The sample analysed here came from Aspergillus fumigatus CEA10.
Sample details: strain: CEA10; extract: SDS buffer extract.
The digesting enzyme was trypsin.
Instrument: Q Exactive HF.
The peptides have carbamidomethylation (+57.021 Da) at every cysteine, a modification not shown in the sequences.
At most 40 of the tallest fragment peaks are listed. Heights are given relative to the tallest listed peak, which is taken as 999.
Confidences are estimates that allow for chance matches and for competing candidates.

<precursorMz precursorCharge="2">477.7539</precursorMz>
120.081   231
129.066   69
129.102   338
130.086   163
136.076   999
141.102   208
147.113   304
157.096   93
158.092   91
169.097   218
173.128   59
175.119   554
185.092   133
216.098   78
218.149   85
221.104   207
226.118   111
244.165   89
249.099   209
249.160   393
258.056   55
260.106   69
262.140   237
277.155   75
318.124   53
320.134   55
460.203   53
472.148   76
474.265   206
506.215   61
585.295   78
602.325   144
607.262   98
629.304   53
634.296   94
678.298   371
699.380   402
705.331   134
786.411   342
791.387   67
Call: APSPQGLER
ID confidence: 99%
Modifications: none | Molecular formula: C40H67N13O14 | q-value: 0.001 | Protein's organism: Aspergillus fumigatus | Precursor neutral mass: 953.493 Da | Order taken from the database: A1-P2, G6-E8
Ions assigned:
175.119: y1
699.380: y6
786.411: y7
169.097: b2
141.102: a2
474.265: y4
602.325: y5
158.092: y1-NH3
585.295: y5-NH3